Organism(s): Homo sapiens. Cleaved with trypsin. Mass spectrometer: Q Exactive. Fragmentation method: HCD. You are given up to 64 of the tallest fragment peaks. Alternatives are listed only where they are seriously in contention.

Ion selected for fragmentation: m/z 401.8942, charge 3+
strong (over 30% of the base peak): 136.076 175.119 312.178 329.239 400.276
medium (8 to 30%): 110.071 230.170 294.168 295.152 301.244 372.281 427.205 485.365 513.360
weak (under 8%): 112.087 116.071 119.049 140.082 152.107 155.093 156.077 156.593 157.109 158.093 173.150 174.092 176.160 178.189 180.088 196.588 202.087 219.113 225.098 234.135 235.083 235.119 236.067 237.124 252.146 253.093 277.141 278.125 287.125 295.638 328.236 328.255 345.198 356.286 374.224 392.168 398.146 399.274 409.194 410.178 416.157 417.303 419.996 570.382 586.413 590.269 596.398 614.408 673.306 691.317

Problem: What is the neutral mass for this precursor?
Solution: 1202.661 Da, which is the difference m/z − 1.00728 multiplied by 3.

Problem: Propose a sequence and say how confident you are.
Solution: [TMT6plex]-VALTYDHR
Estimated confidence: 99%

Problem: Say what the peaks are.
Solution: 175.119 [y1]; 312.178 [y2]; 156.593 [y2(2+)]; 427.205 [y3]; 590.269 [y4]; 295.638 [y4(2+)]; 691.317 [y5]; 329.239 [b1]; 400.276 [b2]; 513.360 [b3]; 614.408 [b4]; 157.109 [y1-H2O]; 158.093 [y1-NH3]; 294.168 [y2-H2O]; 295.152 [y2-NH3]; 409.194 [y3-H2O]; 410.178 [y3-NH3]; 287.125 [y4-NH3(2+)]; 673.306 [y5-H2O]; 596.398 [b4-H2O]; 301.244 [a1]; 372.281 [a2]; 485.365 [a3]; 586.413 [a4]; 225.098 [internal DH-CO]; 253.093 [internal DH]; 416.157 [internal YDH]; 110.071 [immonium H]; 112.087 [immonium R-NH3]; 136.076 [immonium Y]; 230.170 [cleaved tag]

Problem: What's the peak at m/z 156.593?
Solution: At m/z 156.593 the ion is y2(2+), which denotes the last 2 residues (HR), charge 2+.

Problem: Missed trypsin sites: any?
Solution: There are none.

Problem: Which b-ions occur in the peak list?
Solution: b1, b2, b3 and b4.

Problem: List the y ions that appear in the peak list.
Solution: y1, y2, y3, y4 and y5.